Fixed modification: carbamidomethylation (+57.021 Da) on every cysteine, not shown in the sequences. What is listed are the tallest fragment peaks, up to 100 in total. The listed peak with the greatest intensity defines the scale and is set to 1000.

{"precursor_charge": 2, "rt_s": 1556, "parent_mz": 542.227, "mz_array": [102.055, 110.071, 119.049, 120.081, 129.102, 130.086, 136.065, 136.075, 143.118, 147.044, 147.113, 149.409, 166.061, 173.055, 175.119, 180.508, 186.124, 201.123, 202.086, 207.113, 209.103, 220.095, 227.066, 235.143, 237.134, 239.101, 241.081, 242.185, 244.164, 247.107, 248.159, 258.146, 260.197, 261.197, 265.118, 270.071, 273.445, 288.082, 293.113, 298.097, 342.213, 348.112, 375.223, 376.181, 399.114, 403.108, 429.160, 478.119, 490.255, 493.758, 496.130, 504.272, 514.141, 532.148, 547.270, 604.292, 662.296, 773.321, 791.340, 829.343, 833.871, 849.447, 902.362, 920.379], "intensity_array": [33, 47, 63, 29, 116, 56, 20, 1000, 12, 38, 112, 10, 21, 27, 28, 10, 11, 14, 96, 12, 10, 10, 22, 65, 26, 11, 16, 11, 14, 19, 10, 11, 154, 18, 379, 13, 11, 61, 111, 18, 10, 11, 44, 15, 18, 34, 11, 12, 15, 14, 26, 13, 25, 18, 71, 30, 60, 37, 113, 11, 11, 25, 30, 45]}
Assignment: YEEDGDDLK
How sure: 99%
Chemical formula: C45H66N10O21 | Monoisotopic mass: 1082.4404 Da | Bond coverage: 8 of 8 | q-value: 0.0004 | Measured neutral mass: 1082.439 Da | Residues whose order the peaks leave open: none
Marked peaks: 136.075 = imm Y; 265.118 = a2; 260.197 = y2; 129.102 = y1-H2O; 791.340 = y7; 147.113 = y1; 293.113 = b2; 547.270 = y5; 288.082 = DGD internal; 662.296 = y6; 130.086 = y1-NH3; 920.379 = y8; 375.223 = y3; 403.108 = DGDD internal; 102.055 = imm E; 173.055 = DG internal; 490.255 = y4; 242.185 = y2-H2O

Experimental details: Proteins were cut into peptides with trypsin. MS2 spectra: HCD, acquired on Q Exactive.